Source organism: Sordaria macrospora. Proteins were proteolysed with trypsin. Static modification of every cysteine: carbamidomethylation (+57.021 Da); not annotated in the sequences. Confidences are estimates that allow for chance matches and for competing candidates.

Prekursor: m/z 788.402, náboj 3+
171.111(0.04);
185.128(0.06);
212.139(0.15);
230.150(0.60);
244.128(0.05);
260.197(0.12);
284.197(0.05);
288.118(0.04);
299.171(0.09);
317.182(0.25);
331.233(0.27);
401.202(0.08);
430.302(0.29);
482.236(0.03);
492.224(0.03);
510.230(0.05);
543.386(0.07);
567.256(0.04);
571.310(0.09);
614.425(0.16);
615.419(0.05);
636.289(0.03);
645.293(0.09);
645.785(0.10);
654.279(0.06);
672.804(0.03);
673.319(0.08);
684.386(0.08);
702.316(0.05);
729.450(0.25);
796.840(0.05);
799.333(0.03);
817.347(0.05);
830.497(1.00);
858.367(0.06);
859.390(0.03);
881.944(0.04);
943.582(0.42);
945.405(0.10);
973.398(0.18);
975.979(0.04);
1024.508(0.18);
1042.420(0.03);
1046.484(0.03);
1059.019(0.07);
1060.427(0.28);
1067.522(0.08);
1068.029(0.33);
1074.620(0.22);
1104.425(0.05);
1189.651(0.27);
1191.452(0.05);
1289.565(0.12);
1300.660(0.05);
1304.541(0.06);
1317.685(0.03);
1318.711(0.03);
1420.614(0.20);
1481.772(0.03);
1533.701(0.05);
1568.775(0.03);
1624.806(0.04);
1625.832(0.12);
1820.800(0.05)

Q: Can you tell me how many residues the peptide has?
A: A total of 22 residues.

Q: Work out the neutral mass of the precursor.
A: Neutral mass: 2362.184 Da; formula: (m/z − 1.00728) × 3.

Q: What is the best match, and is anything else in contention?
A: TKSPSTHGSYQDMITDAIVALK
Conf.: 0.99
Competing matches: none in contention

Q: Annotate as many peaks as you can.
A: 260.20 = y2, 331.23 = y3, 430.30 = y4, 543.39 = y5, 614.43 = y6, 729.45 = y7, 830.50 = y8, 943.58 = y9, 1074.62 = y10, 1189.65 = y11, 1067.52 = y20++, 230.15 = b2, 317.18 = b3, 1046.48 = b10, 1289.57 = b12, 645.29 = b12++, 1420.61 = b13, 1533.70 = b14, 1820.80 = b17, 1059.02 = y20-NH3++, 212.14 = b2-H2O, 299.17 = b3-H2O, 636.29 = b12-H2O++, 171.11 = int. VA, 185.13 = int. AI, 284.20 = int. AIV, 288.12 = int. TDA, 401.20 = int. ITDA

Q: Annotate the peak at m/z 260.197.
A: Identity of m/z 260.197: y2 - the last 2 residues (LK), charge 1+.

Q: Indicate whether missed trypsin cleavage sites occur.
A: After K2; 1 in total.

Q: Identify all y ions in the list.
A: y2, y3, y4, y5, y6, y7, y8, y9, y10, y11 and y20.